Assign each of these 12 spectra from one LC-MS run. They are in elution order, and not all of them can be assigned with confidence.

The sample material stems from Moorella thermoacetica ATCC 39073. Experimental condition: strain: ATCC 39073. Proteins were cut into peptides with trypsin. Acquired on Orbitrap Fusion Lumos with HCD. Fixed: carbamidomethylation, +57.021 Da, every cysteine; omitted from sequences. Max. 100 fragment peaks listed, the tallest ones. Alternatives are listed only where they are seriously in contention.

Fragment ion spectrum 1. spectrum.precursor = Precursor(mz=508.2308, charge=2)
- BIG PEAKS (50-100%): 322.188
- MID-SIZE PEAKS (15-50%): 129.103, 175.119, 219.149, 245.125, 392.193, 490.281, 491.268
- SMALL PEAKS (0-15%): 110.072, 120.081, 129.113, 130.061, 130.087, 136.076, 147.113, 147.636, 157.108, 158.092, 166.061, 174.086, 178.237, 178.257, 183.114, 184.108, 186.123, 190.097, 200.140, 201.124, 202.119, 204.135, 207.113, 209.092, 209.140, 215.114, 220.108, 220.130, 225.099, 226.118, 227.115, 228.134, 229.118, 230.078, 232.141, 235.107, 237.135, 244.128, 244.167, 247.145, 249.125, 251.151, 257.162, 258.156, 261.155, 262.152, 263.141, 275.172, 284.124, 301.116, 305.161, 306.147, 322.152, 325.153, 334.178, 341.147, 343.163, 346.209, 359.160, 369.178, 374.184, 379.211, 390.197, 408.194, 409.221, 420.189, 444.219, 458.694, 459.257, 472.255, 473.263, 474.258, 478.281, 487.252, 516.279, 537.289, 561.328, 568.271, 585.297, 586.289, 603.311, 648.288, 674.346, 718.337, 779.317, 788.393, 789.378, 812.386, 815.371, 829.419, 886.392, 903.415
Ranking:
- VHMEEDAGK (prob. 0.90)
Calculated monoisotopic mass: 1014.4440 Da | Precursor error: +3.0 ppm | Share of listed intensity explained: 15% | Bonds covered: 7 of 8 | Order not shown by the fragments: none
Fragment ions:
immonium H: 110.07
y1-H2O: 129.10
y1-NH3: 130.09
y1: 147.11
y2-H2O: 186.12
y2: 204.14
a2: 209.14
b2: 237.14
y3-H2O: 257.16
y3: 275.17
y4: 390.20
y8²⁺: 458.69
y6: 648.29
y7: 779.32
Apparently also in the isolation window: LNNASGPTGGK [z=2] - b2 228.13, y3 261.16, y5 459.26, y6 516.28, y7 603.31, y8 674.35, y9 788.39, b9 812.39

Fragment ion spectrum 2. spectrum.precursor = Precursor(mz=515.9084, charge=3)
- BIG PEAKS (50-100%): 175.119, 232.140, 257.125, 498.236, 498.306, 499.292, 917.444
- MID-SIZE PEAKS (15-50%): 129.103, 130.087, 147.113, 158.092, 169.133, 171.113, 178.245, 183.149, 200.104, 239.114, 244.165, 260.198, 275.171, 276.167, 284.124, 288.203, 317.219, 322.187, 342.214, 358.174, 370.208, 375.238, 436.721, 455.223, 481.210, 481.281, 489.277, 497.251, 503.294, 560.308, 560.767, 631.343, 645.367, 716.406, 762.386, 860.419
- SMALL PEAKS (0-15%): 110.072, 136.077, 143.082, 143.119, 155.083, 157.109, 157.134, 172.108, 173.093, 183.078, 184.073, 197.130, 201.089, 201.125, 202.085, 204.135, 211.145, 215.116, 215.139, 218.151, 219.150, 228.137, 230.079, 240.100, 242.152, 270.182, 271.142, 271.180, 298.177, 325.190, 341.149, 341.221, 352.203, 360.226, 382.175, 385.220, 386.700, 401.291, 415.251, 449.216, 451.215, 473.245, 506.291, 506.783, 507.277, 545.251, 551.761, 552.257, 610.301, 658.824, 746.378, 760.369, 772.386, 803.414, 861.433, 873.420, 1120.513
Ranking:
- NDPVYNAHSYHTK (prob. 0.90)
Calculated monoisotopic mass: 1544.7008 Da | Precursor error: +1.7 ppm | Share of listed intensity explained: 10% | Bonds covered: 6 of 12 | Order not shown by the fragments: N1-D2, Y5-A7, H8-Y10, H11-T12
Fragment ions:
immonium H: 110.07
y1-H2O: 129.10
y1-NH3: 130.09
immonium Y: 136.08
y1: 147.11
a2: 202.09
b2: 230.08
y3: 385.22
y9-H2O²⁺: 551.76
y9-NH3²⁺: 552.26
y9²⁺: 560.77
y10²⁺: 610.30
y11²⁺: 658.82
y6: 772.39
y9: 1120.51

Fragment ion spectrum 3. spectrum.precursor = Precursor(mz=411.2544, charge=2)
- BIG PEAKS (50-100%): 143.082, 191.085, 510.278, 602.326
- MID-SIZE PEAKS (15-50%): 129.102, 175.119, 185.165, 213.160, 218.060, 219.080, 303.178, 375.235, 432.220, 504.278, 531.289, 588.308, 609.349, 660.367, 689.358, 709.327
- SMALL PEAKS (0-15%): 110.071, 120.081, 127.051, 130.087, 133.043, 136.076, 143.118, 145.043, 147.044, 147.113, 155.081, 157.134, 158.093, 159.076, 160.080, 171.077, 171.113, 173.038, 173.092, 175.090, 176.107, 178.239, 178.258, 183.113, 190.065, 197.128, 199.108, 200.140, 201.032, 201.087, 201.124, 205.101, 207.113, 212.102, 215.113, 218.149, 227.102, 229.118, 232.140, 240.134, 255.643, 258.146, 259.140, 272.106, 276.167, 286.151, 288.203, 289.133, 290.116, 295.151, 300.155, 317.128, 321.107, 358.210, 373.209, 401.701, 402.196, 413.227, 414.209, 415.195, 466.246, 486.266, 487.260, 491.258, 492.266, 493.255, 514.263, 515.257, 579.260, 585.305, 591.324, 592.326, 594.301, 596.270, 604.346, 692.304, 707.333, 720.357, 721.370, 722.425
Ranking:
- VLVPTHR (prob. 0.98)
Calculated monoisotopic mass: 820.4919 Da | Precursor error: +2.8 ppm | Share of listed intensity explained: 20% | Bonds covered: 5 of 6 | Order not shown by the fragments: T5-H6
Fragment ions:
immonium H: 110.07
y1-NH3: 158.09
y1: 175.12
a2: 185.17
b2: 213.16
y4²⁺: 255.64
y2-NH3: 295.15
y3: 413.23
y4-H2O: 492.27
y4-NH3: 493.26
y4: 510.28
y5-NH3: 592.33
y5: 609.35
y6: 722.43
Apparently also in the isolation window: CGVEVTR [z=2] - b2 218.06, y2 276.17, b3 317.13, y3 375.24, y4 504.28, y6 660.37

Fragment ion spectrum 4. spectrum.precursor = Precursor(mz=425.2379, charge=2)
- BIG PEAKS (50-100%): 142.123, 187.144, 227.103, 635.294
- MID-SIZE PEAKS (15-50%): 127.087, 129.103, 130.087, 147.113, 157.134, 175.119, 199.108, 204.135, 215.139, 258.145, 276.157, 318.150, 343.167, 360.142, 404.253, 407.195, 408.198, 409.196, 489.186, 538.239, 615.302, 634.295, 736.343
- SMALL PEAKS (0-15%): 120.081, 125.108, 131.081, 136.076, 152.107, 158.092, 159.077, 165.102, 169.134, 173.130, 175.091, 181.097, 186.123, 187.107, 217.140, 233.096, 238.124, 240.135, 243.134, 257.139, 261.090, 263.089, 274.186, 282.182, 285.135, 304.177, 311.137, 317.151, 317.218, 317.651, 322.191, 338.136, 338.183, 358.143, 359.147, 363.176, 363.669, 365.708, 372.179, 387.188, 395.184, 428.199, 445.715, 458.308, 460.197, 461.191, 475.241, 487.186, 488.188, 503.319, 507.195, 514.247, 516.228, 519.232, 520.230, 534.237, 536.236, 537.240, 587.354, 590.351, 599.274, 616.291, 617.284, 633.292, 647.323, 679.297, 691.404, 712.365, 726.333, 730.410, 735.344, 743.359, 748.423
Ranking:
- TGTSVSLGK (prob. 0.90)
Calculated monoisotopic mass: 848.4603 Da | Precursor error: +1.1 ppm | Share of listed intensity explained: 16% | Bonds covered: 8 of 8 | Order not shown by the fragments: none
Fragment ions:
y1-H2O: 129.10
y1-NH3: 130.09
a2: 131.08
y1: 147.11
b2: 159.08
y2-H2O: 186.12
y2-NH3: 187.11
y2: 204.14
y3: 317.22
y8-H2O²⁺: 365.71
y4: 404.25
y5: 503.32
y6: 590.35
y7: 691.40
y8-H2O: 730.41
y8: 748.42

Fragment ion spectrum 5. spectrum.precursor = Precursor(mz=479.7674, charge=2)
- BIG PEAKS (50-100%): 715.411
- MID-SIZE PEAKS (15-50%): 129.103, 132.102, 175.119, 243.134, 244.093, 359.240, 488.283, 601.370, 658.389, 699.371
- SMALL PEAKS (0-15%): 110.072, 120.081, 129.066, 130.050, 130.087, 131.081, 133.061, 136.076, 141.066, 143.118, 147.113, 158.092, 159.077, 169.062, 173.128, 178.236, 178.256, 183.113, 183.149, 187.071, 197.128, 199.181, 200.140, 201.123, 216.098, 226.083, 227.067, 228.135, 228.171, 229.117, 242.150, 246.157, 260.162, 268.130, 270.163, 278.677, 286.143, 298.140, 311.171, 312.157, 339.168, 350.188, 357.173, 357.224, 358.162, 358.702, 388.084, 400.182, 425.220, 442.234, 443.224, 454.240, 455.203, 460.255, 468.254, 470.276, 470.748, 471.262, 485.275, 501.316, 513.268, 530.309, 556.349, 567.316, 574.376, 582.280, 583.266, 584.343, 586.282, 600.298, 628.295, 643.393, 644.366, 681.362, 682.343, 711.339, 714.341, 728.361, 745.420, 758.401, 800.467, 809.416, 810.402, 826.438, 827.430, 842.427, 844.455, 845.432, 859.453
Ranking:
- SAAEVAAAIR (prob. 0.40)
- GKGLDELAR (prob. 0.10)
Fragment ions (top candidate):
a2: 131.08
b2-H2O: 141.07
y1-NH3: 158.09
b2: 159.08
y1: 175.12
y3: 359.24
parent-NH3²⁺: 471.26
y5: 501.32
b7-H2O: 582.28
b7: 600.30
y8: 800.47

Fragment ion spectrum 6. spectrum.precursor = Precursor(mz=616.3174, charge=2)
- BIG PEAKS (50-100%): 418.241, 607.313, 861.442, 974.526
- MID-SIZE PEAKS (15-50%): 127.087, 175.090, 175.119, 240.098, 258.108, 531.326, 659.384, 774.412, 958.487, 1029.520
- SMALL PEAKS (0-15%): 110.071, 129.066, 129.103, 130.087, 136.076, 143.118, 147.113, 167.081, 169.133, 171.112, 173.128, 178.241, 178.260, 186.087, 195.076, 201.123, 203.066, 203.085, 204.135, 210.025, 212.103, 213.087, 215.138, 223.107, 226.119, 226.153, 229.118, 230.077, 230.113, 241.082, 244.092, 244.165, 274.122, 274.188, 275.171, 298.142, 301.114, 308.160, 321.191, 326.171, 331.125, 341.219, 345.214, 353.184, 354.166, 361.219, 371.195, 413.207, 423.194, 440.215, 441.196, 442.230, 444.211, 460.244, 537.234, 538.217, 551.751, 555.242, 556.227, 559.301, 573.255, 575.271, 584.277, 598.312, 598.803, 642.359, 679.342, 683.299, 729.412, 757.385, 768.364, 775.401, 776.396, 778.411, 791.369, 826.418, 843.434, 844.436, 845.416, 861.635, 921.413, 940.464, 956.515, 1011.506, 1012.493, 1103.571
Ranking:
- QELSDQIGSVR (prob. 0.99)
Calculated monoisotopic mass: 1230.6204 Da | Precursor error: -0.1 ppm | Share of listed intensity explained: 63% | Bonds covered: 10 of 10 | Order not shown by the fragments: none
Fragment ions:
int IG-CO: 143.12
int IG: 171.11
int LS-CO: 173.13
y1: 175.12
int LS: 201.12
int SD: 203.07
a2: 230.11
b2-H2O: 240.10
b2-NH3: 241.08
int DQ: 244.09
b2: 258.11
y2: 274.19
y6-H2O²⁺: 321.19
int SDQ: 331.13
b3-H2O: 353.18
b3-NH3: 354.17
y3: 361.22
b3: 371.20
y4: 418.24
b4-H2O: 440.22
b4-NH3: 441.20
int LSDQ: 444.21
y5: 531.33
b5-H2O: 555.24
b5-NH3: 556.23
b5: 573.26
parent-H2O²⁺: 607.31
y6-NH3: 642.36
y6: 659.38
b6-H2O: 683.30
y7-NH3: 757.39
y7: 774.41
y8-H2O: 843.43
y8: 861.44
y9-H2O: 956.52
y9: 974.53
y10: 1103.57

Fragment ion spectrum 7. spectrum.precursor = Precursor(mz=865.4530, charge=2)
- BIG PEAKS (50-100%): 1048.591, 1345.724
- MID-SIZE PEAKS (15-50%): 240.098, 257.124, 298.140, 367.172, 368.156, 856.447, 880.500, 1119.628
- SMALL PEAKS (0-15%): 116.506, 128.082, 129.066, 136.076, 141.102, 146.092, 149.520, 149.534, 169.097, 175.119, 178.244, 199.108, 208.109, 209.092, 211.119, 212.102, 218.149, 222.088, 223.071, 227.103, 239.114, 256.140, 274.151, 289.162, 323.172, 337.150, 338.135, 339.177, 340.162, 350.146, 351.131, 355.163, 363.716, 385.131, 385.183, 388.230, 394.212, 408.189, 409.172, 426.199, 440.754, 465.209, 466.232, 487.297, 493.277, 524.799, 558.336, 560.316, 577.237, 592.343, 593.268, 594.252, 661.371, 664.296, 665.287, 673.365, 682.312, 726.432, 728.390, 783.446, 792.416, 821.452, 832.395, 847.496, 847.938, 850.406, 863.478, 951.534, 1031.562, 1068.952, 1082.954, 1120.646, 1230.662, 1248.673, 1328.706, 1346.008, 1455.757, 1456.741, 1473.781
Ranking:
- QQQPEAPAPGPAAVVGGR (prob. 0.99)
Calculated monoisotopic mass: 1728.8907 Da | Precursor error: +0.4 ppm | Share of listed intensity explained: 87% | Bonds covered: 14 of 17 | Order not shown by the fragments: P11-A12
Fragment ions:
int AP-CO: 141.10
int AP: 169.10
y1: 175.12
int PE-CO: 199.11
int PE-H2O: 209.09
int PE: 227.10
b2-H2O: 239.11
b2-NH3: 240.10
b2: 257.12
y3: 289.16
int PEA: 298.14
int PAPG: 323.17
int QPE-H2O: 337.15
int QPE: 355.16
b3-H2O: 367.17
b3-NH3: 368.16
b3: 385.18
y4: 388.23
int PGPAA: 394.21
int QPEA: 426.20
y10²⁺: 440.75
b4-NH3: 465.21
int PEAPA: 466.23
y5: 487.30
int PGPAAV: 493.28
y12²⁺: 524.80
y6: 558.34
y13²⁺: 560.32
b5-H2O: 593.27
b5-NH3: 594.25
b6-NH3: 665.29
y15²⁺: 673.37
b6: 682.31
y8: 726.43
y16-H2O²⁺: 728.39
y9: 783.45
y17-H2O²⁺: 792.42
b8-H2O: 832.40
b8: 850.41
parent-H2O²⁺: 856.45
y10-NH3: 863.48
y10: 880.50
y11: 951.53
y12-NH3: 1031.56
y12: 1048.59
y13: 1119.63
y14-H2O: 1230.66
y14: 1248.67
y15-NH3: 1328.71
y15: 1345.72
y16: 1473.78

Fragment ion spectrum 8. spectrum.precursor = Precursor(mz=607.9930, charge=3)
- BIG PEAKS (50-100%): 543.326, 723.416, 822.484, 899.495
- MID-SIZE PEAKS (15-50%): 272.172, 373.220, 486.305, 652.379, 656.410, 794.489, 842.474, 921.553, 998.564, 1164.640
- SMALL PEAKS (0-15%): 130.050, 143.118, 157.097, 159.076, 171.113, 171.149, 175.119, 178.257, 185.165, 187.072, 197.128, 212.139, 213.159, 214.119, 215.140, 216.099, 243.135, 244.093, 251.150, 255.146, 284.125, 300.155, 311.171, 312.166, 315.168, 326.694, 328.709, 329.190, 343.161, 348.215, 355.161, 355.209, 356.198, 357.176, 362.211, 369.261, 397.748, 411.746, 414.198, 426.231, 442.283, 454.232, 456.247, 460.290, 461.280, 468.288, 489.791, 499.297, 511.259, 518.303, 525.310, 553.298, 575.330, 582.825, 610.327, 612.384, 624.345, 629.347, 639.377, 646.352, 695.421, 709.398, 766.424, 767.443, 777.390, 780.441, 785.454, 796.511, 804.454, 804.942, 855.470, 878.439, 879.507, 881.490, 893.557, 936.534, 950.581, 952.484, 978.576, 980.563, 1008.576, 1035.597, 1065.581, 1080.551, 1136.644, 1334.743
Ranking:
- LHIGHALTTTMADTLAR (prob. 0.90)
Calculated monoisotopic mass: 1820.9567 Da | Precursor error: +0.3 ppm | Share of listed intensity explained: 3% | Bonds covered: 8 of 16 | Order not shown by the fragments: L1-H2, I3-A6, A12-D13, T14-A16
Fragment ions:
y1: 175.12
b2: 251.15
y6-NH3²⁺: 315.17
y4-H2O: 442.28
y4: 460.29
b6: 629.35
y6: 646.35
y7: 777.39
y8: 878.44
y10: 1080.55
Apparently also in the isolation window: VIRPGEAVVGGELGLTPR [z=3] - b2 213.16, y2 272.17, b3 369.26, y3 373.22, y4 486.31, y5 543.33, b6 652.38, y6 656.41, b7 723.42, y7 785.45, b8 822.48, y8 842.47, y9 899.50, b9 921.55, b10 978.58, y10 998.56, b11 1035.60, b12 1164.64, b14 1334.74

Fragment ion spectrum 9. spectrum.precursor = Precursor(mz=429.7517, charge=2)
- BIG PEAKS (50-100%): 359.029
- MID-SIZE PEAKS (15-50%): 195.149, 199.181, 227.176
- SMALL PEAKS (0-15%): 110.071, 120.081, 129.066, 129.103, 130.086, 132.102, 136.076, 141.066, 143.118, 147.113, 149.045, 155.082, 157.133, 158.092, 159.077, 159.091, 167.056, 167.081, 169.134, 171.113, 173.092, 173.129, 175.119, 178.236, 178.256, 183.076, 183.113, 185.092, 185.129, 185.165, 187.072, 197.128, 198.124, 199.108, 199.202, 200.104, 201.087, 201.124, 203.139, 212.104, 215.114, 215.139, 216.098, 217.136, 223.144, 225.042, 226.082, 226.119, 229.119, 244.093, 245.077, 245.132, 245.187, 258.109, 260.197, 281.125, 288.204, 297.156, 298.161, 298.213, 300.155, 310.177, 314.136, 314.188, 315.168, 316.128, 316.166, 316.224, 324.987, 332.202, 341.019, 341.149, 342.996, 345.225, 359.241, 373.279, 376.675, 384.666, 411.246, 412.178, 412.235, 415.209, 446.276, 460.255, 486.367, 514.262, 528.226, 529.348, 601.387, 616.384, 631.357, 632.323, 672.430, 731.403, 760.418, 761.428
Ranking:
- DAADLLLK (prob. 0.90)
Calculated monoisotopic mass: 857.4858 Da | Precursor error: +3.5 ppm | Share of listed intensity explained: 11% | Bonds covered: 6 of 7 | Order not shown by the fragments: D1-A2
Fragment ions:
y1-H2O: 129.10
y1-NH3: 130.09
y1: 147.11
a2: 159.08
b2: 187.07
b3: 258.11
y2: 260.20
y3: 373.28
y4: 486.37
y5: 601.39
y6: 672.43

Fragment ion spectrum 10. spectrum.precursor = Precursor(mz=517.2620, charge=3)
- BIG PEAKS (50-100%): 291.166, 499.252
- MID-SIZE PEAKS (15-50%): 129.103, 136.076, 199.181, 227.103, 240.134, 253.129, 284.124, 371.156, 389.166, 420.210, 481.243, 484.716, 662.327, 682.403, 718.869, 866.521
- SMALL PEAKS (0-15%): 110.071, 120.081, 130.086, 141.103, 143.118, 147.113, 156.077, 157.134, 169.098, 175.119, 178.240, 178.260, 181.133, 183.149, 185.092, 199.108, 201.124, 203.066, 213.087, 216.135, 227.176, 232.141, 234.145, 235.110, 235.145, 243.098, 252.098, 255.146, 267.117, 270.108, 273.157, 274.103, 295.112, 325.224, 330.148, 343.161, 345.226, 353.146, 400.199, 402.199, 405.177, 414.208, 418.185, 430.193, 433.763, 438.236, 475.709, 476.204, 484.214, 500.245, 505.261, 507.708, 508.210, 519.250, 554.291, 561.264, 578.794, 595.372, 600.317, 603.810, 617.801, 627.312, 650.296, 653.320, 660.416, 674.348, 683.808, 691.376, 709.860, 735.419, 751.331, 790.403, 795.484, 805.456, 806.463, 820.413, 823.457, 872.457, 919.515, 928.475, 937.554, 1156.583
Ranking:
- MYVDLDDLHTLSK (prob. 0.90)
Calculated monoisotopic mass: 1548.7494 Da | Precursor error: +9.5 ppm | Share of listed intensity explained: 9% | Bonds covered: 6 of 12 | Order not shown by the fragments: D4-L5, D6-L11
Fragment ions:
immonium H: 110.07
y1-H2O: 129.10
y1-NH3: 130.09
immonium Y: 136.08
y1: 147.11
y2-H2O: 216.14
y2: 234.15
a2: 267.12
b2: 295.11
y10²⁺: 578.79
y12²⁺: 709.86
y8: 928.48
y10: 1156.58

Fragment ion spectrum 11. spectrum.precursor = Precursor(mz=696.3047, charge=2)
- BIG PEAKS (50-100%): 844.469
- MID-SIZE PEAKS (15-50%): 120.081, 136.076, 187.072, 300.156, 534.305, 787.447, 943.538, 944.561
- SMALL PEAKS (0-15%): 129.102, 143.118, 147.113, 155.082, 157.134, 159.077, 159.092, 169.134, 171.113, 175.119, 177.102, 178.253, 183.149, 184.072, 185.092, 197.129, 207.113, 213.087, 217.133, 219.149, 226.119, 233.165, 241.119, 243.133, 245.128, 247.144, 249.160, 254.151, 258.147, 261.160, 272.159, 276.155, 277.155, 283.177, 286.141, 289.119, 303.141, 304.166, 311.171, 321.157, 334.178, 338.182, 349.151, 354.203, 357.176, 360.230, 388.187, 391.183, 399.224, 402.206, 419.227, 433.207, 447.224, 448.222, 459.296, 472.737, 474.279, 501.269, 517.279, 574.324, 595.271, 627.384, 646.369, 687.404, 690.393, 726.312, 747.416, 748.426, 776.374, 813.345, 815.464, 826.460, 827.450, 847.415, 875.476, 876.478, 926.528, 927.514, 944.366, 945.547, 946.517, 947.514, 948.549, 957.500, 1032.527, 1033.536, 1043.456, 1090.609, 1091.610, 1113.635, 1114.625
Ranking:
- GSGFVMSMGFDEK (prob. 0.90)
Calculated monoisotopic mass: 1390.5897 Da | Precursor error: +3.7 ppm | Share of listed intensity explained: 11% | Bonds covered: 8 of 12 | Order not shown by the fragments: G1-F4, G9-F10
Fragment ions:
immonium F: 120.08
y1-H2O: 129.10
y1: 147.11
b3-H2O: 184.07
y2-H2O: 258.15
y2: 276.16
a4: 321.16
b4: 349.15
y3: 391.18
b5: 448.22
y5: 595.27
y6: 726.31
y7: 813.35
y9: 1043.46
Apparently also in the isolation window: GELFVGPGVPVYR [z=2] - y1 175.12, b2 187.07, b3 300.16, y2 338.18, b4 447.22, y4 534.31, y6 690.39, y7 787.45, y8 844.47, y9 943.54, y10 1090.61

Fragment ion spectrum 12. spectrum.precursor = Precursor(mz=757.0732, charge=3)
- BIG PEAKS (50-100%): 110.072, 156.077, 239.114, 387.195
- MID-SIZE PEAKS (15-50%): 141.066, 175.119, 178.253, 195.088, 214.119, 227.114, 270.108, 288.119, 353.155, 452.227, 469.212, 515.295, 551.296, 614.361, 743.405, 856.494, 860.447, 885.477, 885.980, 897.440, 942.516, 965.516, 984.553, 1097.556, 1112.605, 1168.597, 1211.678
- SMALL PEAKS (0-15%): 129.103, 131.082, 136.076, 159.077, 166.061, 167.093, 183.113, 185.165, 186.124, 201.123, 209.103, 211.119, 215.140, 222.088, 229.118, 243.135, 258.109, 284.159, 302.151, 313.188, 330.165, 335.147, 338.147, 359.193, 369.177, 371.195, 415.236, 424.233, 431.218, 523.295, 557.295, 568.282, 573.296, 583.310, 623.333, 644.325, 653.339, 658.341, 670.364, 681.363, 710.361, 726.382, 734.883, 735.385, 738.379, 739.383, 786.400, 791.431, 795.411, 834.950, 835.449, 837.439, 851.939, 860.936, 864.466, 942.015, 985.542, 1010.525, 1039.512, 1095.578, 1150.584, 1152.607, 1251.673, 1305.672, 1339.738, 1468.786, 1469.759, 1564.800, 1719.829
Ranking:
- GTEVITSLEQVQQLEVKPDR (prob. 0.99)
Calculated monoisotopic mass: 2268.1961 Da | Precursor error: +0.7 ppm | Share of listed intensity explained: 35% | Bonds covered: 16 of 19 | Order not shown by the fragments: G1-T2, V4-I5, P18-D19
Fragment ions:
a2: 131.08
b2-H2O: 141.07
b2: 159.08
y1: 175.12
b3-H2O: 270.11
b3: 288.12
int TEV: 330.17
b4-H2O: 369.18
int LEQ: 371.20
y3: 387.20
y4: 515.30
b6-H2O: 583.31
y5: 614.36
y11²⁺: 670.36
y6-NH3: 726.38
y12²⁺: 734.88
y12²⁺ M+1: 735.39
y6: 743.41
y13²⁺: 791.43
y14²⁺: 834.95
y14²⁺ M+1: 835.45
y7: 856.49
y15²⁺: 885.48
y15²⁺ M+1: 885.98
b17²⁺: 942.02
y8: 984.55
y9-NH3: 1095.58
y9: 1112.61
y10: 1211.68
y11: 1339.74
y12: 1468.79